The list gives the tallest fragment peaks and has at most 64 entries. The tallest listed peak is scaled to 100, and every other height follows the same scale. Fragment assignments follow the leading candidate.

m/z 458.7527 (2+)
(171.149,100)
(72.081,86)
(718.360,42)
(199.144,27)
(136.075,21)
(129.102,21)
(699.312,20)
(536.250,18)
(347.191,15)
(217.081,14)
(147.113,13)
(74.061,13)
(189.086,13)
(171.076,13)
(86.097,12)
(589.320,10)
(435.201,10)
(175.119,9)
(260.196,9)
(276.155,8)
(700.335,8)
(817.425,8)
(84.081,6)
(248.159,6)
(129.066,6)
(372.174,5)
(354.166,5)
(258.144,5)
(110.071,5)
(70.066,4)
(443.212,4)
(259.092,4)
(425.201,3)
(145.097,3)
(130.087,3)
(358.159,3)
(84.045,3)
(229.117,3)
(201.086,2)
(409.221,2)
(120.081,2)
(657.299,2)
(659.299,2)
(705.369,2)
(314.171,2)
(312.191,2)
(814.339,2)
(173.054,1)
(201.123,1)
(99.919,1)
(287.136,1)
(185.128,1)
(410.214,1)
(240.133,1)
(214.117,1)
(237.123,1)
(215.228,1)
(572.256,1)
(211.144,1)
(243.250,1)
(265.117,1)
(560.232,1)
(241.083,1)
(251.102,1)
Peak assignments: y1 +K at 147.113, y2 +E at 276.155, y3 +A at 347.191, y5 +EI at 589.320, y6 +E at 718.360, y7 +V at 817.425, y7++ at 409.221, b2 +VV at 199.144, y1-H2O at 129.102, y1-NH3 at 130.087, y2-H2O at 258.144, a2 at 171.149, internal-IA at 185.128, internal-AE at 201.086, internal-VE-CO at 201.123, internal-VE at 229.117, internal-EE-H2O at 241.083, internal-EE at 259.092, internal-EIA at 314.171, internal-EEI-H2O at 354.166, internal-VEE at 358.159, internal-EEI at 372.174, internal-EEIA at 443.212, immonium V at 72.081, immonium E-H2O at 84.045, immonium K-NH3 at 84.081, immonium L/I at 86.097
Best match: VVEEIAEK (prob. 99%)
Explained intensity: 66%; Cleavages seen: 6 of 7; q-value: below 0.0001; Organism: Nasonia vitripennis; Order not shown by the fragments: E4-I5
Further peaks fit a co-eluting peptide: TDYTMER, charge 2, m/z 458.20; its peaks: y1 at 175.119, b2 at 217.081, y3 at 435.201, y4 at 536.250, y5 at 699.312, y6 at 814.339

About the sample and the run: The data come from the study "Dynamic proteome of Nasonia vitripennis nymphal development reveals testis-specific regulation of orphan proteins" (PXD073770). The sample was prepared from Nasonia vitripennis. Digestion: trypsin. Acquisition instrument: Q Exactive HF.